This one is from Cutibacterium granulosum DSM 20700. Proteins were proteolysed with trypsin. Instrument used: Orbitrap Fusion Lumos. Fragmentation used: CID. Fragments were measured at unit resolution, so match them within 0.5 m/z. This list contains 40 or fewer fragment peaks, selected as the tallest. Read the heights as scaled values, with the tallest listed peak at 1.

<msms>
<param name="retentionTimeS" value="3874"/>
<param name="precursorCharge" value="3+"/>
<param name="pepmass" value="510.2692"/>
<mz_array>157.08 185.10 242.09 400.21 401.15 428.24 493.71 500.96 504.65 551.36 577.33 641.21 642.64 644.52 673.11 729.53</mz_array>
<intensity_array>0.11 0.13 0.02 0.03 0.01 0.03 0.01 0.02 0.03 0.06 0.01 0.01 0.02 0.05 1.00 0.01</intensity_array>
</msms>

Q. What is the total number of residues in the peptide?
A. Peptide length = 13 residues.

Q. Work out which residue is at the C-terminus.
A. Arginine [R].

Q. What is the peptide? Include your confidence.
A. ALGWDVFVSHLER (confident)

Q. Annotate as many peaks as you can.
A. 551.36 y_9²⁺, 644.52 y_10²⁺, 673.11 y_11²⁺, 185.10 b_2, 242.09 b_3, 428.24 b_4, 157.08 a_2 or y_1-H2O

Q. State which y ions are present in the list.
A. y9, y10 and y11.

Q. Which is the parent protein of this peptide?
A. RNA helicase (L860_03415, A0A9X5LU99), residues 369 to 381.

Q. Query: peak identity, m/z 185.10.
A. The ion at m/z 185.10 is b_2, corresponding to the first 2 residues (AL), charge 1+.

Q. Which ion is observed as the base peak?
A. m/z 673.11 is y_11²⁺: the last 11 residues (GWDVFVSHLER), charge 2+.